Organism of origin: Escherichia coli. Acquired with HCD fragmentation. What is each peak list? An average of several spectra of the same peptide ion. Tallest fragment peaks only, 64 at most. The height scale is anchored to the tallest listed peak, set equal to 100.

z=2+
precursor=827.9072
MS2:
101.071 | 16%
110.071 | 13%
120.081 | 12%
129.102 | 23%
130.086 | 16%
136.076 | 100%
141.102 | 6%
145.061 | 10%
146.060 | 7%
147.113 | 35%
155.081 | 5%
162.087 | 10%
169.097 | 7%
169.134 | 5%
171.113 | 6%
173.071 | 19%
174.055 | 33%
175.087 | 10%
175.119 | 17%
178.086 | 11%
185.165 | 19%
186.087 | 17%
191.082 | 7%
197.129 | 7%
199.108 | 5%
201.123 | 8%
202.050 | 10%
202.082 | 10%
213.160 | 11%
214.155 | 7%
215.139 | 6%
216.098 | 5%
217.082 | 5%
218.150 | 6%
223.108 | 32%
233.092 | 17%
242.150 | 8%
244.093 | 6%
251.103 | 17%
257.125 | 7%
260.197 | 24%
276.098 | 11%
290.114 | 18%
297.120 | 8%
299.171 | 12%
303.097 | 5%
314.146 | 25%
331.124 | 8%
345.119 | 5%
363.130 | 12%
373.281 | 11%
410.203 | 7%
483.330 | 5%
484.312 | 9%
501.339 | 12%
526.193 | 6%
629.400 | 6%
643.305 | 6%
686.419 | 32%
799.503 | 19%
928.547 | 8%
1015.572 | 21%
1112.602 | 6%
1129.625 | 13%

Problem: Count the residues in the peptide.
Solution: 14 residues in total.

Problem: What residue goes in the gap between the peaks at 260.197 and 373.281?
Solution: The spacing of 113.084 matches leucine or isoleucine (L/I), whose residue mass is 113.084.

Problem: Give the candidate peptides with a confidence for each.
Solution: YSGW(diox)NSELGQQILK
ID confidence: almost certain, 99%

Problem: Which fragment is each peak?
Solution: 147.113 -> y1, 260.197 -> y2, 373.281 -> y3, 501.339 -> y4, 629.400 -> y5, 686.419 -> y6, 799.503 -> y7, 928.547 -> y8, 1015.572 -> y9, 1129.625 -> y10, 251.103 -> b2, 526.193 -> b4, 129.102 -> y1-H2O, 130.086 -> y1-NH3, 483.330 -> y4-H2O, 484.312 -> y4-NH3, 1112.602 -> y10-NH3, 233.092 -> b2-H2O, 290.114 -> b3-H2O, 223.108 -> a2, 145.061 -> int SG, 171.113 -> int LG, 186.087 -> int GQ, 202.082 -> int NS, 214.155 -> int QI-CO, 217.082 -> int SE, 242.150 -> int QI, 257.125 -> int QQ, 276.098 -> int GW(diox), 299.171 -> int LGQ, 314.146 -> int GQQ, 331.124 -> int NSE, 345.119 -> int SGW(diox)-H2O, 363.130 -> int SGW(diox), 101.071 -> immonium Q, 136.076 -> immonium Y